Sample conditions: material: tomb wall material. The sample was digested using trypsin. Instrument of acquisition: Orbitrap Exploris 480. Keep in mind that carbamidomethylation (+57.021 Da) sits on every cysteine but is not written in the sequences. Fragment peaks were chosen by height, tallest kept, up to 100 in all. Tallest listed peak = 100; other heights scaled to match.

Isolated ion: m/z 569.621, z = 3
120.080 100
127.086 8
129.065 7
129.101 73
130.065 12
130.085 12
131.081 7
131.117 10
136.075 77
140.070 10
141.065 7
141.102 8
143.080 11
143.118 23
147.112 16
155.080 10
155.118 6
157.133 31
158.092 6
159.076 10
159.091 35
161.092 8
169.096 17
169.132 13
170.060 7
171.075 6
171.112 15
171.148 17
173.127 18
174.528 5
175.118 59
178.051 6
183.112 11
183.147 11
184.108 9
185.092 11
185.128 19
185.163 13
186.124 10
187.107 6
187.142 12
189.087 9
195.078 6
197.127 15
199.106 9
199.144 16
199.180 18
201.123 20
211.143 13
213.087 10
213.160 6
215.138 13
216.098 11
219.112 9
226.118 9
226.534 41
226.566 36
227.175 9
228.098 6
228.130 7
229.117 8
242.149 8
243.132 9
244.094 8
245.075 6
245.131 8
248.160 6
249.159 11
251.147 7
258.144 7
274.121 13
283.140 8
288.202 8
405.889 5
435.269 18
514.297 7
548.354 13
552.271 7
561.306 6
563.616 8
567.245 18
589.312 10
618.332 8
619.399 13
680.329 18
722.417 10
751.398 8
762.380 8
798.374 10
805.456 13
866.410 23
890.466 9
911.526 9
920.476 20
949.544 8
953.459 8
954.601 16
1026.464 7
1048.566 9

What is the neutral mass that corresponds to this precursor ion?
With 1.00728 as the proton mass, (m/z − 1.00728) × 3 = 1705.841 Da.

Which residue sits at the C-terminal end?
Residue: arginine (R).

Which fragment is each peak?
175.118 = y(1) +R; 288.202 = y(2) +L; 435.269 = y(3) +F; 548.354 = y(4) +L; 619.399 = y(5) +A; 805.456 = y(7) +GE; 920.476 = y(8) +D; 1048.566 = y(9) +K; 216.098 = b(2) +QS; 158.092 = y(1)-NH3; 563.616 = p-H2O+++; 120.080 = immonium F; 159.091 = immonium W

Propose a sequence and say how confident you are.
QSQEWKDGEALFLR
How sure: 99%
Also possible: n/a

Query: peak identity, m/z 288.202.
m/z 288.202 corresponds to y(2), i.e. the last 2 residues (LR), charge 1+.

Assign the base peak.
That's immonium F at m/z 120.080, in other words the immonium ion of phenylalanine.

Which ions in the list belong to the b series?
b2.

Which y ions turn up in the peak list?
y1, y2, y3, y4, y5, y7, y8 and y9.